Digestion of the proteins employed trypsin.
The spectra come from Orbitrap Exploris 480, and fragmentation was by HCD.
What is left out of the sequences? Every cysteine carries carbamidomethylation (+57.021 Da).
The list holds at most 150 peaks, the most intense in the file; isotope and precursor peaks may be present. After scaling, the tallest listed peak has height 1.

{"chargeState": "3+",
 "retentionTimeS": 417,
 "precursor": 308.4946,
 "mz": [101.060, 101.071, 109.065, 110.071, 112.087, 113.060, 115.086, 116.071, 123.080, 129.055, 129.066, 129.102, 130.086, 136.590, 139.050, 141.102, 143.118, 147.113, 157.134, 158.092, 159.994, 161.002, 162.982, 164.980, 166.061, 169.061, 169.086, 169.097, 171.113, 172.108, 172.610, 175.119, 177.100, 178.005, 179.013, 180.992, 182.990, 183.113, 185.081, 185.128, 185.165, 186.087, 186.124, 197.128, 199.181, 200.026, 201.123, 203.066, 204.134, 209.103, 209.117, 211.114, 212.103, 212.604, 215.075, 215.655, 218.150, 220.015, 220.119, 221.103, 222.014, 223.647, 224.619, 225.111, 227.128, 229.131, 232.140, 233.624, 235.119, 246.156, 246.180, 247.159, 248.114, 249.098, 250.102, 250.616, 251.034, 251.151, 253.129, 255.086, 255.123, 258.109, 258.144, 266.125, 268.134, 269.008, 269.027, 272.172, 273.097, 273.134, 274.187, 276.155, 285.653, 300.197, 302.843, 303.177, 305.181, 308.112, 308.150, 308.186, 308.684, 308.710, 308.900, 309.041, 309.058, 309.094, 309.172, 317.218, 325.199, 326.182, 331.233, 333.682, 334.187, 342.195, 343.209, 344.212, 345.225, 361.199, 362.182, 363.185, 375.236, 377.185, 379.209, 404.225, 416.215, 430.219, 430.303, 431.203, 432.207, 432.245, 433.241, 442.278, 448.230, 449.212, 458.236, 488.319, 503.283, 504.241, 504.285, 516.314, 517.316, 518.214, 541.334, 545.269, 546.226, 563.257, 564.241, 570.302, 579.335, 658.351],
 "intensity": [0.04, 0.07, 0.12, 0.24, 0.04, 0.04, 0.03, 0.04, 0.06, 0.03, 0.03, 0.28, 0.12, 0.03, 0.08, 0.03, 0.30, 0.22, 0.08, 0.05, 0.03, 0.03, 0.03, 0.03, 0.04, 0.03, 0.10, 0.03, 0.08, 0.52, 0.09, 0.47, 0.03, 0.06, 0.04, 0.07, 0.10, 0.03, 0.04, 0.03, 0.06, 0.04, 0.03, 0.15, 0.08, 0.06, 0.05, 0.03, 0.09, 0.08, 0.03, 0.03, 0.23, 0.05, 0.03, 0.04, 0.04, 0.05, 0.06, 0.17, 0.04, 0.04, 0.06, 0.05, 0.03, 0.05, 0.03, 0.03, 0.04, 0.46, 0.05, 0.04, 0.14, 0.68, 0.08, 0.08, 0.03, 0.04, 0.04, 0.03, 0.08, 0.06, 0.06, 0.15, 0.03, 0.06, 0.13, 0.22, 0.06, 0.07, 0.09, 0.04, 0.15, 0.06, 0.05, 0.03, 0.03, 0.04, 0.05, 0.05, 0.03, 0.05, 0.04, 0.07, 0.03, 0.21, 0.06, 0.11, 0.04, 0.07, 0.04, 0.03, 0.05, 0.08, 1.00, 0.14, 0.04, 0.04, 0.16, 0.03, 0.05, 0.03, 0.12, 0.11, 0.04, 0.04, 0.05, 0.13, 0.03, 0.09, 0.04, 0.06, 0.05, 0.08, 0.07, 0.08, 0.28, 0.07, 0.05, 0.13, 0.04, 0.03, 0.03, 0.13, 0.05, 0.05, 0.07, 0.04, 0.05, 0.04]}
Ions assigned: 101.07 is a1, 110.07 is imm H, 112.09 is imm R-NH3, 141.10 is PA-CO internal, 158.09 is y1-NH3, 169.10 is PA internal, 172.11 is y3^2, 172.61 is y3^2 iso1, 175.12 is y1, 183.11 is IS-H2O internal, 201.12 is IS internal, 203.07 is SD internal, 224.62 is b4-H2O^2, 225.11 is b4-NH3^2, 229.13 is y2-NH3, 233.62 is b4^2, 246.16 is y2, 247.16 is y2 iso1, 248.11 is b2-H2O, 249.10 is b2-NH3, 250.10 is b2-NH3 iso1, 251.15 is HI internal, 266.13 is b2, 273.13 is y5^2, 325.20 is y3-H2O, 326.18 is y3-NH3, 343.21 is y3, 344.21 is y3 iso1, 361.20 is b3-H2O, 362.18 is b3-NH3, 363.19 is b3-NH3 iso1, 379.21 is b3, 448.23 is b4-H2O, 449.21 is b4-NH3, 458.24 is y4, 545.27 is y5, 563.26 is b5-H2O, 564.24 is b5-NH3, 658.35 is y6
Rank 1: QHISDPAR (prob. 99%)
Mods: none
Chemical formula: C38H62N14O13
Theoretical neutral mass: 922.4621 Da